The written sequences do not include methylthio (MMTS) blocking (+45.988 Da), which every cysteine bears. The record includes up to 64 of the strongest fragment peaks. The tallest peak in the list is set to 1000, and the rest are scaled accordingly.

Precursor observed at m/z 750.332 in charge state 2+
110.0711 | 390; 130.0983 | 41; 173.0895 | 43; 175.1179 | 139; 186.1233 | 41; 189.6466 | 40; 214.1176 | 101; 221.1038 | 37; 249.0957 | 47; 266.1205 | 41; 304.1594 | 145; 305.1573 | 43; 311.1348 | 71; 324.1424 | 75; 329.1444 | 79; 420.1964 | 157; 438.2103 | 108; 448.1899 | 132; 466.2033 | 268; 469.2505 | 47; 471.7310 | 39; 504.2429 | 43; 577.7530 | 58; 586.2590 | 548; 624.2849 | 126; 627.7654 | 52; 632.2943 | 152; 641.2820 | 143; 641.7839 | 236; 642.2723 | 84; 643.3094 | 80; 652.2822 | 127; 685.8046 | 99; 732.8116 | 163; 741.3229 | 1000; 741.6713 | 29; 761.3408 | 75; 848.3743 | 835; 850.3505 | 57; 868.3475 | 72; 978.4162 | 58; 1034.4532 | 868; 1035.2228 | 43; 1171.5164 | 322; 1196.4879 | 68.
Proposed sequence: EAQHWSEQAEER (secure, 99%)
Chemical formula: C62H90N20O24 | Intensity explained: 85% | Bond coverage: 9 of 11 | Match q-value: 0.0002 | Species: Rattus norvegicus | Measured neutral mass: 1498.649 Da | Order taken from the database: A2-Q3, A9-E10
Assigned peaks:
mz,ion
110.0711,Imm-H
173.0895,a2
175.1179,y1
304.1594,y2
311.1348,b3-H2O
324.1424,internal HW
329.1444,b3
438.2103,a4
448.1899,b4-H2O
466.2033,b4
504.2429,y4
577.7530,y9-NH3(2+)
586.2590,y9(2+)
624.2849,a5
632.2943,y5
641.2820,y10-H2O(2+)
641.7839,y10-NH3(2+)
652.2822,b5
685.8046,y11(2+)
741.3229,p-H2O(2+)
761.3408,y6
848.3743,y7
850.3505,b7-H2O
868.3475,b7
978.4162,b8-H2O
1034.4532,y8
1171.5164,y9
1196.4879,b10

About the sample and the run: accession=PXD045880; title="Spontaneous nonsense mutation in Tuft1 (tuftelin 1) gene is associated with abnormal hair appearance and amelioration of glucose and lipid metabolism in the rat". Sampled organism(s): Rattus norvegicus. The sample: strain: BXH6 recombinant inbred; material: liver; genotype: Tuft1 nonsense mutant. Proteolysis was carried out with trypsin. Fragment spectra were generated by HCD and measured on Orbitrap Exploris 480.